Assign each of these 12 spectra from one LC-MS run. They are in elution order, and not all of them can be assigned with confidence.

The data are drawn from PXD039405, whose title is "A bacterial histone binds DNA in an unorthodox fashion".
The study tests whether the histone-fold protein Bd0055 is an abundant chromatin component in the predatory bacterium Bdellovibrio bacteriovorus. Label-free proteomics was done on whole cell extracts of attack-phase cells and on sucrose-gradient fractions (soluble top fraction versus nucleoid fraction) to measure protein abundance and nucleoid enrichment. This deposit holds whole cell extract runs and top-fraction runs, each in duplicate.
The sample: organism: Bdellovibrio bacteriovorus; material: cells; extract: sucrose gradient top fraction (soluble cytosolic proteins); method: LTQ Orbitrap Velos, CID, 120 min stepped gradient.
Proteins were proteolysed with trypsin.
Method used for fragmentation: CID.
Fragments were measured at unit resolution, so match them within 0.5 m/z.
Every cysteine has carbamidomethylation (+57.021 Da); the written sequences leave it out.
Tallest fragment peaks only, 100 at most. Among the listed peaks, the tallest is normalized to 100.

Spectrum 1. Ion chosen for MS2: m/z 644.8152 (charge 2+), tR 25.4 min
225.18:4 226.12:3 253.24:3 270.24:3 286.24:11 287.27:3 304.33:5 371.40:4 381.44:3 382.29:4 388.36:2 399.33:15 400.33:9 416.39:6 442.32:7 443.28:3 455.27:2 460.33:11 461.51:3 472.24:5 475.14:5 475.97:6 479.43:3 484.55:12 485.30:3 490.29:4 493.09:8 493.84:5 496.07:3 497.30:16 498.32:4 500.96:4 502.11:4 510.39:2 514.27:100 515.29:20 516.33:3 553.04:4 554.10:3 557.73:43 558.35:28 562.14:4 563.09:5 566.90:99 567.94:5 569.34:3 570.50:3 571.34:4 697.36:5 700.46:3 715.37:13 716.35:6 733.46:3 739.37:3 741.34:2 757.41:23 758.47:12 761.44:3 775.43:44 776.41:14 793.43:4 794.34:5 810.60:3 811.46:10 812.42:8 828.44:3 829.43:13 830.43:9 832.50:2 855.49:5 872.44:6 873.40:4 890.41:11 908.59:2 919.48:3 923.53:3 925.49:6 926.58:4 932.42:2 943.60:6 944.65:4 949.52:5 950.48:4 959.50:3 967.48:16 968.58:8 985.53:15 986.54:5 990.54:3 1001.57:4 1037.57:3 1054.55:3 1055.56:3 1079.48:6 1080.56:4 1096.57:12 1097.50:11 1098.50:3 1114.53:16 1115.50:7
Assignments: {"y2 +ER": 304.33, "y3 +R": 460.33, "y6 +EGE": 775.43, "y7 +D": 890.41, "y9^2 +IE": 566.90, "b2 +RI": 270.24, "b3 +E": 399.33, "b4 +D": 514.27, "b6 +EG": 700.46, "b7 +E": 829.43, "b8 +R": 985.53, "b9 +E": 1114.53, "y2-H2O": 286.24, "y3-H2O": 442.32, "y4-H2O": 571.34, "y6-H2O": 757.41, "y7-H2O": 872.44, "y8-H2O": 1001.57, "b2-NH3": 253.24, "b3-NH3": 382.29, "b4-NH3": 497.30, "b7-H2O": 811.46, "b8-H2O": 967.48, "b9-H2O": 1096.57, "b9^2 or y9-H2O^2": 557.73, "y3+i": 461.51, "b4-NH3+i": 498.32, "b4+i": 515.29, "y6-H2O+i": 758.47, "y6+i": 776.41, "b8+i": 986.54}
Top hit: RIEDEGERER
Chance of being right: 99%
Bonds covered: 8 of 9 | Source protein: Ribonuclease G (B9G79_00465, A0A1Z3N3T9) | Position in protein: 159-168 | Taxon: Bdellovibrio bacteriovorus

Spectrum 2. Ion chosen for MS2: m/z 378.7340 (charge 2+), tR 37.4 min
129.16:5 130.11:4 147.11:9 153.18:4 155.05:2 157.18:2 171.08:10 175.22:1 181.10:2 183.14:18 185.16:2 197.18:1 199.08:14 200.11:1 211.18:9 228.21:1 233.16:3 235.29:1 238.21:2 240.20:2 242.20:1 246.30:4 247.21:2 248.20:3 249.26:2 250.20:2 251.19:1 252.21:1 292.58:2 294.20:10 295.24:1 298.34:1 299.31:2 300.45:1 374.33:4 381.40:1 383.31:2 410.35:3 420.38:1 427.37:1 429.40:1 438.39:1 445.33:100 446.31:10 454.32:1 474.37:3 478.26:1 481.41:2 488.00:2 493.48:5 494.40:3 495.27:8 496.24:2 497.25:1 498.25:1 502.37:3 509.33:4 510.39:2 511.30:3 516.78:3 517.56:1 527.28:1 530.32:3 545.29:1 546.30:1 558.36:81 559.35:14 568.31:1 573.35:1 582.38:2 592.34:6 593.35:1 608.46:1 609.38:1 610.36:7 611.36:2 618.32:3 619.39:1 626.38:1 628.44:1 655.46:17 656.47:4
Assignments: {"y1 +K": 147.11, "y2 +V": 246.30, "y4 +GA": 374.33, "y5 +A": 445.33, "y6 +I": 558.36, "y7 +P": 655.46, "b2 +TP": 199.08, "b6": 511.30, "b7 +V": 610.36, "y1-H2O": 129.16, "y3-H2O": 299.31, "b2-H2O": 181.10, "b3-H2O": 294.20, "b7-H2O": 592.34, "a2": 171.08, "y5+i": 446.31, "y6+i": 559.35, "b7-H2O+i": 593.35, "b7+i": 611.36, "y7+i": 656.47}
Top hit: TPIAGAVK
Chance of being right: 99%
Bonds covered: 6 of 7 | Source protein: Mannose-1-phosphate guanyltransferase (B9G79_17530, A0A1Z3NCR5) | Position in protein: 165-172 | Taxon: Bdellovibrio bacteriovorus

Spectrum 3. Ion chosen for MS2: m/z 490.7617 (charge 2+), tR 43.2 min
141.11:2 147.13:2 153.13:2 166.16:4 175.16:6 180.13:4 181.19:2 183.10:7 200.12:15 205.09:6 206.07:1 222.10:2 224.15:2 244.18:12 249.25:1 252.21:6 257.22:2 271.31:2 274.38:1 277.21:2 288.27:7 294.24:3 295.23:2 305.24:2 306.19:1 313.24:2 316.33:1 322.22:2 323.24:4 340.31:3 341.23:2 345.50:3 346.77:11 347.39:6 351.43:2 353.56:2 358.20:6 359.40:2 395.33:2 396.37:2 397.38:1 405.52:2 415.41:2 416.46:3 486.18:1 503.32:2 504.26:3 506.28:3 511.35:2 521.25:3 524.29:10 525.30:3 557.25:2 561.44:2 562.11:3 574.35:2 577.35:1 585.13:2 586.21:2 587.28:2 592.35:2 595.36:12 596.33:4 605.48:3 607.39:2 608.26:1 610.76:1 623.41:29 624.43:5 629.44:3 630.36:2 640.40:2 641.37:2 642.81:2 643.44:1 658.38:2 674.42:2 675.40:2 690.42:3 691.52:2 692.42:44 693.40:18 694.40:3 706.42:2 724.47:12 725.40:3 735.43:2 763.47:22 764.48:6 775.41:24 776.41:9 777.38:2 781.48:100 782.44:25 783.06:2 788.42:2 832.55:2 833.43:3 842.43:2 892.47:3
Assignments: {"y1 +R": 175.16, "y2 +I": 288.27, "y5 +YAT": 623.41, "y6 +T": 724.47, "y7 +G": 781.48, "b2 +AQ": 200.12, "b3 +G": 257.22, "b4 +T": 358.20, "b5 +Y": 521.25, "b6 +A": 592.35, "b7 +T": 693.40, "y5-H2O": 605.48, "y6-H2O": 706.42, "y7-H2O": 763.47, "y8-NH3": 892.47, "b2-NH3": 183.10, "b4-H2O": 340.31, "b5-H2O": 503.32, "b5-NH3": 504.26, "b6-H2O": 574.35, "y5+i": 624.43, "b7+i": 694.40, "y6+i": 725.40, "y7+i": 782.44}
Top hit: AQGTYATIR
Chance of being right: 99%
Bonds covered: 7 of 8 | Source protein: Acyl-[acyl-carrier-protein]--UDP-N-acetylglucosamine O-acyltransferase (B9G79_11360, A0A1Z3N9H5) | Position in protein: 188-196 | Taxon: Bdellovibrio bacteriovorus

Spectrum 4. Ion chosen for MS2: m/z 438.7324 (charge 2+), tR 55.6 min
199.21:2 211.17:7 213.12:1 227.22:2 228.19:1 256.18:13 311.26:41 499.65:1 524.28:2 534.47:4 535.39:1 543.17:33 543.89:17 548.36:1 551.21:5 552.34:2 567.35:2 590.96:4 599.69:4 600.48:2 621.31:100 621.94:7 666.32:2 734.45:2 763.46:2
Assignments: {"y4": 524.28, "y5 +P": 621.31, "y5^2": 311.26, "y6 +I": 734.45, "b3 +AAI": 256.18}
Top hit: AAIPEYGR
Chance of being right: 90%
Bonds covered: 3 of 7 | Source protein: Uncharacterized protein (B9G79_05660, A0A1Z3N6I4) | Position in protein: 151-158 | Taxon: Bdellovibrio bacteriovorus

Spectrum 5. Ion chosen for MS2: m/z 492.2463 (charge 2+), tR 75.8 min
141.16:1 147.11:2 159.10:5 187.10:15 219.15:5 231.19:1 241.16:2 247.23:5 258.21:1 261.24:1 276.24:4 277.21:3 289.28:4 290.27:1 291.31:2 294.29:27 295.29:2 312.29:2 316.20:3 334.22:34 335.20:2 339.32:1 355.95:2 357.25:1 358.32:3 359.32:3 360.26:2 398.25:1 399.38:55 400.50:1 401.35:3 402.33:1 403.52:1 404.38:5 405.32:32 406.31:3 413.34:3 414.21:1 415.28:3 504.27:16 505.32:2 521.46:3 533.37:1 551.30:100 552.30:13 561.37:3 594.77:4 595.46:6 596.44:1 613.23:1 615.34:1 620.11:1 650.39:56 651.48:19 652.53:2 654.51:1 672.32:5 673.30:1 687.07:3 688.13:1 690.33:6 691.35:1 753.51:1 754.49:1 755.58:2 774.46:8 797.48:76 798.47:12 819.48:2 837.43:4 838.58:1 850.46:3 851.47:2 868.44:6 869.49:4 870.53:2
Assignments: {"y2 +FK": 294.29, "y5 +AGE": 551.30, "y6 +V": 650.39, "y7 +F": 797.48, "y7^2": 399.38, "b2 +GE": 187.10, "b3 +F": 334.22, "b5 +VA": 504.27, "b6 +G": 561.37, "b7 +E": 690.33, "b8 +F": 837.43, "b3-H2O": 316.20, "b4-H2O": 415.28, "b7-H2O": 672.32, "a2": 159.10, "b5+i": 505.32, "y5+i": 552.30, "y6+i": 651.48, "b7-H2O+i": 673.30, "b7+i": 691.35, "y7+i": 798.47, "b8+i": 838.58}
Top hit: GEFVAGEFK
Chance of being right: 99%
Bonds covered: 7 of 8

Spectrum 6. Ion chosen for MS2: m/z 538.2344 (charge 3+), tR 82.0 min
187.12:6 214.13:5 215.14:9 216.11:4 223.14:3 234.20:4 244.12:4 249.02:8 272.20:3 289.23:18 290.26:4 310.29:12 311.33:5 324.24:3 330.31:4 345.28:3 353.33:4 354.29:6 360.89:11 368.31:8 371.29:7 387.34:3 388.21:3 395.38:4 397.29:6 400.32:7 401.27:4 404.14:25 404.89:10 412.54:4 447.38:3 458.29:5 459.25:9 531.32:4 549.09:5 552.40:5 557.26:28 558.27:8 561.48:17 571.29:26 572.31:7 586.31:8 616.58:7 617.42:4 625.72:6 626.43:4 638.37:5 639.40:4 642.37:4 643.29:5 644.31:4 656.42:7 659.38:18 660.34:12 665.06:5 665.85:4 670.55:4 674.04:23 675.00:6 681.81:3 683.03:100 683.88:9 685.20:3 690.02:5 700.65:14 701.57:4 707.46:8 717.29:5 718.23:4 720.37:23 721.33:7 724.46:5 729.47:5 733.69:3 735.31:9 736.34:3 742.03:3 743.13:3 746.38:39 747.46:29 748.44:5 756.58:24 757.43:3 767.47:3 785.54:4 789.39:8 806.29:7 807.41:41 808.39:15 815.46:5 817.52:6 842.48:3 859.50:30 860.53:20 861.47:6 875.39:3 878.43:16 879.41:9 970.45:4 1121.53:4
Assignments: {"y2 +SK": 234.20, "y3 +H": 371.29, "y4 +W": 557.26, "y5 +Y": 720.37, "y5^2": 360.89, "y6 +S": 807.41, "y7 +A": 878.43, "y9 +GW": 1121.53, "y9^2": 561.48, "y11^2 +NE": 683.03, "y12^2 +M(+15.99)": 756.58, "b2 +TM(+15.99)": 249.02, "b6": 735.31, "b6^2": 368.31, "b7 +A": 806.29, "y11-H2O^2": 674.04, "b6-H2O": 717.29, "b8-H2O": 875.39, "y6^2 or b7^2": 404.14, "y6-H2O or b7-NH3": 789.39, "y4+i": 558.27, "y5+i": 721.33, "b6+i": 736.34, "y6+i": 808.39, "y7+i": 879.41}
Top hit: TM(+15.99)NEGWASYWHSK
Chance of being right: 99%
Bonds covered: 9 of 12

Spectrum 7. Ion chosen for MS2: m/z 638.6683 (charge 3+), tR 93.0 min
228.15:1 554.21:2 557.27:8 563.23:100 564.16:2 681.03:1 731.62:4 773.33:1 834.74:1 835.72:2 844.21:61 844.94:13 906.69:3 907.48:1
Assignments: {"y12^2": 731.62, "y14^2 +PQ": 844.21, "y14^3": 563.23, "b2 +LN": 228.15}
Top hit: LNPQTQQLHLYSSWAK
Chance of being right: 60%

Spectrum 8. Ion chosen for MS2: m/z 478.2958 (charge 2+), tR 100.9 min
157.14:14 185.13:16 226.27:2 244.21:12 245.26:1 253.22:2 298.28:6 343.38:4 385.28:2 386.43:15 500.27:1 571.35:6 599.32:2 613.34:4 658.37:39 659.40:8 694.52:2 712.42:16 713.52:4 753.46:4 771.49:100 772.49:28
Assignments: {"y2 +PK": 244.21, "y3 +V": 343.38, "y5 +DI": 571.35, "y6 +S": 658.37, "y7 +L": 771.49, "y7^2": 386.43, "b2 +AI": 185.13, "b3 +L": 298.28, "b4 +S": 385.28, "b5 +D": 500.27, "b6 +I": 613.34, "b7 +V": 712.42, "y7-H2O": 753.46, "b7-H2O": 694.52, "a2": 157.14, "y6+i": 659.40, "b7+i": 713.52, "y7+i": 772.49}
Top hit: AILSDIVPK
Chance of being right: 99%
Bonds covered: 6 of 8 | Source protein: DNA-directed RNA polymerase subunit beta' (rpoC, Q6MJ10) | Position in protein: 564-572 | Taxon: Bdellovibrio bacteriovorus

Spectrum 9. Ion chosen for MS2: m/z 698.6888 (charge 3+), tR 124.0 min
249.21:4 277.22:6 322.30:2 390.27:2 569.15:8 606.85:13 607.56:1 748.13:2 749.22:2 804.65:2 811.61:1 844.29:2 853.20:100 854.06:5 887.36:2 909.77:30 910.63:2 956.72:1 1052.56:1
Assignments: {"y2 +FR": 322.30, "y8": 1052.56, "y12^2": 748.13, "y13^2 +L": 804.65, "y14^2 +P": 853.20, "y14^3": 569.15, "y15^2 +L": 909.77, "y15^3": 606.85, "b2 +YL": 277.22, "b3 +L": 390.27, "a2": 249.21}
Top hit: YLLPLTGHFPFEQNDFR
Chance of being right: 90%
Bonds covered: 6 of 16 | Source protein: Amidase (B9G79_05750, A0A1Z3N6M9) | Position in protein: 198-214 | Taxon: Bdellovibrio bacteriovorus

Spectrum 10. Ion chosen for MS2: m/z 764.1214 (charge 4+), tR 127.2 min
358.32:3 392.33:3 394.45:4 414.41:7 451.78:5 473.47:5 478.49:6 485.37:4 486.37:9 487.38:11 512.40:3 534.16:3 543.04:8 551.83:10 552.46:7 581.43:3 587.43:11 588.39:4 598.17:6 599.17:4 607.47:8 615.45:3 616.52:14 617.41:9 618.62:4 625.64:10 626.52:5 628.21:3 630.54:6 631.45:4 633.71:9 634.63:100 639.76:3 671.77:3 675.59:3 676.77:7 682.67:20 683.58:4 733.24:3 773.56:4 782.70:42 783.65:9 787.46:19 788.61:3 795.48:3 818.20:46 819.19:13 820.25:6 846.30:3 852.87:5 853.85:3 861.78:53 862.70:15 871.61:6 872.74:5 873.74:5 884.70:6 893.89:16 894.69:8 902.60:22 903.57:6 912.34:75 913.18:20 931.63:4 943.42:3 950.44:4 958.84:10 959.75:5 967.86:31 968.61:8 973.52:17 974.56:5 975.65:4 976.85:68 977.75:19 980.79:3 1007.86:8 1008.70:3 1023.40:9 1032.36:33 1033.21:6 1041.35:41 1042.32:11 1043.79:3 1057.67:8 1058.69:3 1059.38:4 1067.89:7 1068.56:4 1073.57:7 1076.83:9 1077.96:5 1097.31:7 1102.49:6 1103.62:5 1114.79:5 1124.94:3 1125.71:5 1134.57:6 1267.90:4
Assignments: {"y5": 617.41, "y11^2": 682.67, "y13^2 +VT": 782.70, "y14^2 +A": 818.20, "y15^2 +S": 861.78, "y16^2 +T": 912.34, "y17^2 +E": 976.85, "y18^2 +E": 1041.35, "y19^2 +A": 1076.83, "b4": 486.37, "b5 +T": 587.43, "b7 +AE": 787.46, "b9 +DA": 973.52, "b9^2": 487.38, "b10^2 +E": 551.83, "b11^2 +E": 616.52, "b15^2": 795.48, "b8 or b17^2": 902.60, "b5+i": 588.39, "b7+i": 788.61, "b9+i": 974.56}
Top hit: SRLETAEDAEETSAVTLYEDLIGFHEK
Chance of being right: 99%
Bonds covered: 13 of 26 | Source protein: DNA starvation/stationary phase protection protein (B9G79_06210, A0A1Z3N6U9) | Position in protein: 132-158 | Taxon: Bdellovibrio bacteriovorus

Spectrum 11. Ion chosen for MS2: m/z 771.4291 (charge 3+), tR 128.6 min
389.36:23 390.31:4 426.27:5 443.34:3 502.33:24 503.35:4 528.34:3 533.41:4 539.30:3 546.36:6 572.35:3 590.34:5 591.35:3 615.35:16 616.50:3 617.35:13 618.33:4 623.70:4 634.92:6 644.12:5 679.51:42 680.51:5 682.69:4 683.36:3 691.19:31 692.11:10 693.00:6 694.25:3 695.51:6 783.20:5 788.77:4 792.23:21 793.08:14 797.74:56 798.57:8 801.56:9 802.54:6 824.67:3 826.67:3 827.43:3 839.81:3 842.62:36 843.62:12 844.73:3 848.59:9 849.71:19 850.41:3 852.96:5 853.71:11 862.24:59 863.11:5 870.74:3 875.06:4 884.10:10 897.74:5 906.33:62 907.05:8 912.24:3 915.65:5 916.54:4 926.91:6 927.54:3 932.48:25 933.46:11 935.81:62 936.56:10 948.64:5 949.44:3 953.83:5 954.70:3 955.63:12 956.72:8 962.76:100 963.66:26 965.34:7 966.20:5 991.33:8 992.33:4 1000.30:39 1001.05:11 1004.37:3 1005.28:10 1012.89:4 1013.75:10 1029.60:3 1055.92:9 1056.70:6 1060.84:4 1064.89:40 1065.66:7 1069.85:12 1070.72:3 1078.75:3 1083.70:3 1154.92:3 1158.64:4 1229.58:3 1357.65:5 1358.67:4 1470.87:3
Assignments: {"y3 +TLR": 389.36, "y4 +L": 502.33, "y7 +LNI": 842.62, "y8 +I": 955.63, "y9 +Q": 1083.70, "y12^2 +PEA": 691.19, "y14^2 +GR": 797.74, "y15^2 +E": 862.24, "y16^2 +F": 935.81, "y17^2 +E": 1000.30, "y18^2 +E": 1064.89, "b4": 443.34, "b5 +F": 590.34, "b8 +EGR": 932.48, "b9 +P": 1029.60, "b10 +E": 1158.64, "b11 +A": 1229.58, "b12 +Q": 1357.65, "b12^2": 679.51, "b13 +I": 1470.87, "b14^2 +L": 792.23, "b15^2 +N": 849.71, "b16^2 +I": 906.33, "b17^2 +L": 962.76, "b19^2 +TL": 1069.85, "y5 or b11^2": 615.35, "y3+i": 390.31, "y4+i": 503.35, "y7+i": 843.62, "b8+i": 933.46, "y8+i": 956.72, "b12+i": 1358.67}
Top hit: ALEEFEGRPEAQILNILTLR
Chance of being right: 99%
Bonds covered: 16 of 19 | Source protein: Ribonuclease R (rnr, A0A1Z3NC29) | Position in protein: 443-462 | Taxon: Bdellovibrio bacteriovorus

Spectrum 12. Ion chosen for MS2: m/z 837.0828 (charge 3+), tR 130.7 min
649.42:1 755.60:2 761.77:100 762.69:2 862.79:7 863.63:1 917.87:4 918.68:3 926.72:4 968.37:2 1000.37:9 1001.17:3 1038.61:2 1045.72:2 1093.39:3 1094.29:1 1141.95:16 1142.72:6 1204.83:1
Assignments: {"y6": 649.42, "y9 +EFL": 1038.61, "y15^2": 862.79, "y16^2 +Q": 926.72, "y17^2 +M(+15.99)": 1000.37, "y18^2 +W": 1093.39, "y19^2 +P": 1141.95, "y19^3": 761.77}
Top hit: LNPWM(+15.99)QPIFDNVEFLMGADKK
Chance of being right: 90%
Bonds covered: 7 of 20